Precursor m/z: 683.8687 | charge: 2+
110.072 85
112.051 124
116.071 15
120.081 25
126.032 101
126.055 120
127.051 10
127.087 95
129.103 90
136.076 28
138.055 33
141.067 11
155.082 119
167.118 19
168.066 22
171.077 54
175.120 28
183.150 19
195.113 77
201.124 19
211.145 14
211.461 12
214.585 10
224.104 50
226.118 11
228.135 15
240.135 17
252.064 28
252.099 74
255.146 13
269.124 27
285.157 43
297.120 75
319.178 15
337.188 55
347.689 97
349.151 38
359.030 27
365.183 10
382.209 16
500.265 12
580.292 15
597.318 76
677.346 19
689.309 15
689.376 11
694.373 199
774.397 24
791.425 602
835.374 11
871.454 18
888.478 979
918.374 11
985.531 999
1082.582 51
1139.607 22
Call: LNGPPPPPPPMPR
Confidence in the match: very strong, 99%
Mods: none; Precursor mass error: +0.1 ppm; Matched intensity: 74%; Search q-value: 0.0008; Protein: Uncharacterized protein (A0A913XKG7); Residues the ladder does not order: L1-N2, P10-P12
Assignments:
110.072 85 ?
112.051 124 ?
116.071 15 ?
120.081 25 ?
126.032 101 ?
126.055 120 ?
127.051 10 ?
127.087 95 int GP-CO
129.103 90 ?
136.076 28 ?
138.055 33 ?
141.067 11 ?
155.082 119 int GP
167.118 19 int PP-CO
168.066 22 ?
171.077 54 ?
175.120 28 y1
183.150 19 ?
195.113 77 int PP
201.124 19 ?
211.145 14 ?
211.461 12 ?
214.585 10 ?
224.104 50 ?
226.118 11 ?
228.135 15 b2
240.135 17 ?
252.064 28 ?
252.099 74 ?
255.146 13 y2-NH3
269.124 27 int NGP
285.157 43 b3
297.120 75 ?
319.178 15 ?
337.188 55 ?
347.689 97 y6++
349.151 38 ?
359.030 27 ?
365.183 10 b4-NH3
382.209 16 b4
500.265 12 y4
580.292 15 y5-NH3
597.318 76 y5
677.346 19 y6-NH3
689.309 15 ?
689.376 11 ?
694.373 199 y6
774.397 24 y7-NH3
791.425 602 y7
835.374 11 ?
871.454 18 y8-NH3
888.478 979 y8
918.374 11 ?
985.531 999 y9
1082.582 51 y10
1139.607 22 y11

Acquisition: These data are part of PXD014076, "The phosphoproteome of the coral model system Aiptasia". The analysed material came from Exaiptasia diaphana. For digestion, trypsin was used. Fragment peaks have been charge-reduced to 1+ wherever their charge could be determined.